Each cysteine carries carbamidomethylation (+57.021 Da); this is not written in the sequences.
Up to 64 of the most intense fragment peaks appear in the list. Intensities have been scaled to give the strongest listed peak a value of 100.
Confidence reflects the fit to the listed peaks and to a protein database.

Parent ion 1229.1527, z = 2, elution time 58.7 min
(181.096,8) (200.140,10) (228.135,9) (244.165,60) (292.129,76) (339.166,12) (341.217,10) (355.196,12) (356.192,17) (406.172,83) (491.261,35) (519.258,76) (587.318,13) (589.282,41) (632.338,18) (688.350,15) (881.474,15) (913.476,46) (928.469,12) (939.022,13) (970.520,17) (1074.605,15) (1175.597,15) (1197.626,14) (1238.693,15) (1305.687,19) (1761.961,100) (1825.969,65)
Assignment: YQNLLPLFVGHNM[+15.9949]LLVSEEPK [90%]
Elemental formula: C113H177N27O32S
Calculated monoisotopic mass: 2456.2774 Da
Precursor mass error: +5.5 ppm
Share of listed intensity explained: 76%
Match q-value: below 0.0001
From protein: Large ribosomal subunit protein uL10m (MRPL10, Q7Z7H8)
Protein positions: 140-160
Neutral mass: 2456.291 Da
Stretches of unproven order: Y1-Q2, P6-H11, N12-L15, S17-E19, P20-K21
Fragment ions: int(NL-CO) at 200.14 | int(NL) at 228.14 | y2 at 244.17 | b2 at 292.13 | int(NLL) at 341.22 | y3-H2O at 355.20 | int(QNL) at 356.19 | b3 at 406.17 | a4 at 491.26 | b4 at 519.26 | y5 at 589.28 | b5 at 632.34 | y6 at 688.35 | y16-CH4SO++ at 881.47 | y16++ at 913.48 | y10 at 1175.60 | y16-CH4SO at 1761.96

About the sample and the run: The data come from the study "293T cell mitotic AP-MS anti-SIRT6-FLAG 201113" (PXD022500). Organism(s): Homo sapiens. Sample conditions: strain: HEK293T; material: cells; treatment: paclitaxel (mitotic arrest); time: mitosis; medium: DMEM with 10% fetal bovine serum; extract: anti-FLAG immunoprecipitation, in-gel digest. Protein cleavage by trypsin. The peptide ions were fragmented by HCD; the mass spectrometer was Q Exactive HF.